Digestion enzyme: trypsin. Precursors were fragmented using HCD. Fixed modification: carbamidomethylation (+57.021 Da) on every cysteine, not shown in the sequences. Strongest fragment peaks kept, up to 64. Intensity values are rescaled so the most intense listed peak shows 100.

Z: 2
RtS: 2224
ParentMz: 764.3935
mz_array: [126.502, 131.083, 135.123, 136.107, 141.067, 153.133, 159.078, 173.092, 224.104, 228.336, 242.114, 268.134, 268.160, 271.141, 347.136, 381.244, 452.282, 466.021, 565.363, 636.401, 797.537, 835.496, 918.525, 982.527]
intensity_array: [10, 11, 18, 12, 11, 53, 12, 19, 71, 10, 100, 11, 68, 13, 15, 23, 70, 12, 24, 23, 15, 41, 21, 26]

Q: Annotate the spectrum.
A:
| m/z | ion |
|---|---|
| 153.133 | y1 +K(+6) |
| 268.160 | y2 +D |
| 381.244 | y3 +L |
| 452.282 | y4 +A |
| 565.363 | y5 +L |
| 636.401 | y6 +A |
| 835.496 | y8 +AQ |
| 982.527 | y9 +M(ox) |
| 159.078 | b2 +GT |
| 135.123 | y1-H2O |
| 136.107 | y1-NH3 |
| 141.067 | b2-H2O |
| 242.114 | b3-H2O |
| 131.083 | a2 |
| 173.092 | int TA |
| 271.141 | int AQA |
| 347.136 | int QM(ox)A |

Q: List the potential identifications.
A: GTTASQM(ox)AQALALDK(+6) - 99%